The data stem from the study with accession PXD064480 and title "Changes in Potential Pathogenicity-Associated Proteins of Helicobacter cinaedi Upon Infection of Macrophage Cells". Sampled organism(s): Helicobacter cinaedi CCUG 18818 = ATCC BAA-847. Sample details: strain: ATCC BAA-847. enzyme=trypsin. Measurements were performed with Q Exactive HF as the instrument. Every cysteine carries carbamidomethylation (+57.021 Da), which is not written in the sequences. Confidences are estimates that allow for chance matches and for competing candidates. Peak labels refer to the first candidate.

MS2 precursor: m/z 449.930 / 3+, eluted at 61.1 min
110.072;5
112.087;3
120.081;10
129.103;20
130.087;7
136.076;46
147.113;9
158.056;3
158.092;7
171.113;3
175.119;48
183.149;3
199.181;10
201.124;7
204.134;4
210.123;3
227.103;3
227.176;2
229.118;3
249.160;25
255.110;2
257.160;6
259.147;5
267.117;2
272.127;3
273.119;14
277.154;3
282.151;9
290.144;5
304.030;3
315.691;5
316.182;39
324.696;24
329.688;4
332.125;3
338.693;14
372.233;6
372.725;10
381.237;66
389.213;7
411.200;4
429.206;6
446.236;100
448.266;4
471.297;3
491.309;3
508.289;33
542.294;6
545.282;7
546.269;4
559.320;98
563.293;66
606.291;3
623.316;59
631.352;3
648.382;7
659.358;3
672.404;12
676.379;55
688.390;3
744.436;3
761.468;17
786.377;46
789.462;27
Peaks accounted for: 175.119 is y1, 290.144 is y2, 389.213 is y3, 446.236 is y4, 559.320 is y5, 672.404 is y6, 448.266 is b3, 563.293 is b4, 282.151 is b4++, 676.379 is b5, 338.693 is b5++, 789.462 is b6, 158.092 is y1-NH3, 273.119 is y2-NH3, 429.206 is y4-NH3, 542.294 is y5-NH3, 545.282 is b4-H2O, 546.269 is b4-NH3, 659.358 is b5-NH3, 329.688 is b5-H2O++, 648.382 is a5, 761.468 is a6, 171.113 is internal IG, 199.181 is internal LI-CO, 201.124 is internal DL-CO, 227.176 is internal LI, 229.118 is internal DL, 112.087 is immonium R-NH3, 136.076 is immonium Y
Likeliest peptide: RKYDLIIGVDR
How sure: high, 99%
PTMs: none
Formula: C60H102N18O17
Theoretical neutral mass: 1346.7670 Da
Share of listed intensity explained: 58%
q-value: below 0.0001
Observed mass: 1346.768 Da
Order not shown by the fragments: R1-Y3